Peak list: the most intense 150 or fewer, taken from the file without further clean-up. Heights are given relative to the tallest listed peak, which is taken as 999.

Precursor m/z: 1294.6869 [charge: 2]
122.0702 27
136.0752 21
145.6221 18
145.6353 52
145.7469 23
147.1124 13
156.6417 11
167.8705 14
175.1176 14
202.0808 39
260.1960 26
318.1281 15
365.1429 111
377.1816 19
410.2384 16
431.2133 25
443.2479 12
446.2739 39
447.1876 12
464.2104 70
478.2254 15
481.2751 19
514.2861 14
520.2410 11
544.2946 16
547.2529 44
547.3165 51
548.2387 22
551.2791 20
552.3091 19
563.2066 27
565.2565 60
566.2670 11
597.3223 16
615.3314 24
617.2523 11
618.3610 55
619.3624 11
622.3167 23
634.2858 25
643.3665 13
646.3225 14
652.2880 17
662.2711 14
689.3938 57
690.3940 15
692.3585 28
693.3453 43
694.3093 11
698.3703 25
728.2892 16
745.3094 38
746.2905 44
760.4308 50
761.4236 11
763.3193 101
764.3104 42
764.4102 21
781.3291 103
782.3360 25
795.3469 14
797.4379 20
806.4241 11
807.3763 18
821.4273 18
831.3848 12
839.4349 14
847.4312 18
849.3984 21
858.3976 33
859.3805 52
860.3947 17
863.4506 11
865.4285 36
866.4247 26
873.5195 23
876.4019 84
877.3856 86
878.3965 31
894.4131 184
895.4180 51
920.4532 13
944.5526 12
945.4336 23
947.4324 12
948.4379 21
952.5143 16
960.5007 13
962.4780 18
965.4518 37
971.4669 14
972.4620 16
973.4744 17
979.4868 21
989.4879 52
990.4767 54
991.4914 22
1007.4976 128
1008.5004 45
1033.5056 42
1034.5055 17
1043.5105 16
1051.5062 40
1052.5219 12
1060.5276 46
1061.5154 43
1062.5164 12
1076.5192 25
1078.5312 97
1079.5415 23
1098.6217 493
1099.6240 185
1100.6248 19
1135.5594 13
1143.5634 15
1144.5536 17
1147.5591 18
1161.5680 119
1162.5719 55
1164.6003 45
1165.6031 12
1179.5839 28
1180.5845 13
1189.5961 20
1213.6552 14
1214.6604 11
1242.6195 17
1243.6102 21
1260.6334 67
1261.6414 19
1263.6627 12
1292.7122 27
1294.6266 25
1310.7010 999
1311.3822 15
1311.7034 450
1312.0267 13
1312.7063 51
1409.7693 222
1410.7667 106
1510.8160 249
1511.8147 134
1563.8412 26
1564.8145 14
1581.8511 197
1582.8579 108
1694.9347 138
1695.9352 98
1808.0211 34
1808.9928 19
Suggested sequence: SNYVTSEILATVPDPGALAAATWIK - almost certain
PTMs: none
Chemical formula: C118H186N28O37
Monoisotopic mass: 2587.3534 Da
Share of listed intensity explained: 78%
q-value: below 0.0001
Protein: 3,4-dihydroxy-2-butanone kinase (AXG93_3415s1380, A0A176WEB1)
Organism: Marchantia polymorpha
Neutral mass: 2587.359 Da
What each peak is: 147.11 -> y(1), 260.20 -> y(2), 446.27 -> y(3), 547.32 -> y(4), 618.36 -> y(5), 689.39 -> y(6), 760.43 -> y(7), 873.52 -> y(8), 944.55 -> y(9), 1098.62 -> y(11), 1213.66 -> y(12), 1310.70 -> y(13), 1409.77 -> y(14), 1510.82 -> y(15), 1581.85 -> y(16), 1694.93 -> y(17), 1808.02 -> y(18), 202.08 -> b(2), 365.14 -> b(3), 464.21 -> b(4), 565.26 -> b(5), 652.29 -> b(6), 781.33 -> b(7), 894.41 -> b(8), 1007.50 -> b(9), 1078.53 -> b(10), 1179.58 -> b(11), 1563.84 -> y(16)-H2O, 1564.81 -> y(16)-NH3, 447.19 -> b(4)-NH3, 547.25 -> b(5)-H2O, 763.32 -> b(7)-H2O, 764.31 -> b(7)-NH3, 876.40 -> b(8)-H2O, 877.39 -> b(8)-NH3, 989.49 -> b(9)-H2O, 990.48 -> b(9)-NH3, 1060.53 -> b(10)-H2O, 1061.52 -> b(10)-NH3, 1161.57 -> b(11)-H2O, 1260.63 -> b(12)-H2O, 866.42 -> a(8), 318.13 -> internal TSE, 377.18 -> internal NYV, 410.24 -> internal PGALA, 431.21 -> internal TSEI, 443.25 -> internal SEIL, 478.23 -> internal NYVT, 481.28 -> internal PGALAA, 551.28 -> internal PDPGAL, 136.08 -> immonium Y, 619.36 -> y(5) 13C, 690.39 -> y(6) 13C, 782.34 -> b(7) 13C, 878.40 -> b(8)-NH3 13C, 895.42 -> b(8) 13C, 1008.50 -> b(9) 13C, 1062.52 -> b(10)-NH3 13C, 1079.54 -> b(10) 13C, 1099.62 -> y(11) 13C, 1100.62 -> y(11) 13C2, 1162.57 -> b(11)-H2O 13C, 1180.58 -> b(11) 13C, 1214.66 -> y(12) 13C, 1261.64 -> b(12)-H2O 13C, 1311.70 -> y(13) 13C, 1312.71 -> y(13) 13C2, 1410.77 -> y(14) 13C, 1511.81 -> y(15) 13C, 1582.86 -> y(16) 13C, 1695.94 -> y(17) 13C

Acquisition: Organism(s): Marchantia polymorpha. The sample: run type: fraction series; material: thallus with rhizoids; pooled conditions: Tak-1, Tak-2, Mpfer-1, Mpmri-1; extract: strong cation exchange fractionation; fraction: SCX fraction 8. Protease: trypsin. For these measurements the instrument was Q Exactive Plus and fragmentation was done by HCD.